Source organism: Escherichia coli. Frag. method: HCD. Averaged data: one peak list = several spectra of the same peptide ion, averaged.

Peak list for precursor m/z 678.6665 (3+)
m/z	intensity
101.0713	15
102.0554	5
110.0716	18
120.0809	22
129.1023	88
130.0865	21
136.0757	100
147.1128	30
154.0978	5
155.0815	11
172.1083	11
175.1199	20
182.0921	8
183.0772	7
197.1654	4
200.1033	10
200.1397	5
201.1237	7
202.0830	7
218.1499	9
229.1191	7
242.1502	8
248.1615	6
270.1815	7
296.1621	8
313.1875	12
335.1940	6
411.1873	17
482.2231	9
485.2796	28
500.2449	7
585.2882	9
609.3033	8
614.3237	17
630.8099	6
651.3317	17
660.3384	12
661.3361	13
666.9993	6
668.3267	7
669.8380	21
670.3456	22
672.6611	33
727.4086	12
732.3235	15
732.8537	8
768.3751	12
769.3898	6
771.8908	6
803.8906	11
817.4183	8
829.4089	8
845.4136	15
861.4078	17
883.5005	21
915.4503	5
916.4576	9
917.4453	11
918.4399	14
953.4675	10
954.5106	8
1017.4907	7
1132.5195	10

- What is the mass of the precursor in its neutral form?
  2032.978 Da, obtained as 3 × (m/z − 1.00728).

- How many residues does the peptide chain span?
  The peptide has 19 residues.

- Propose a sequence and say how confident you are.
  QALDAAGFKDTAIM(+15.99)SYSTK
Confidence in the match: almost certain

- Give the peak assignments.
  136.0757 imm Y, 129.1023 y(1)-H2O, 672.6611 prec-H2O³⁺, 147.1128 y(1), 120.0809 imm F, 130.0865 y(1)-NH3, 861.4078 y(16)²⁺, 411.1873 b(4)-NH3, 845.4136 y(7), 101.0713 a(1), 732.3235 y(6), 313.1875 b(3), 768.3751 y(14)²⁺, 803.8906 y(15)²⁺, 172.1083 a(2), 200.1033 b(2), 1132.5195 y(10), 953.4675 y(18)²⁺, 585.2882 y(5), 482.2231 b(5)-NH3, 296.1621 b(3)-NH3, 609.3033 b(7)-H2O, 182.0921 b(2)-H2O, 829.4089 y(16)-CH4SO²⁺, 732.8537 y(13)²⁺, 1017.4907 prec²⁺, 668.3267 y(6)-CH4SO, 229.1191 int LD, 201.1237 int LD-CO, 183.0772 b(2)-NH3, 500.2449 b(10)-H2O²⁺, 771.8908 y(15)-CH4SO²⁺, 248.1615 y(2), 630.8099 y(11)²⁺, 335.1940 y(3)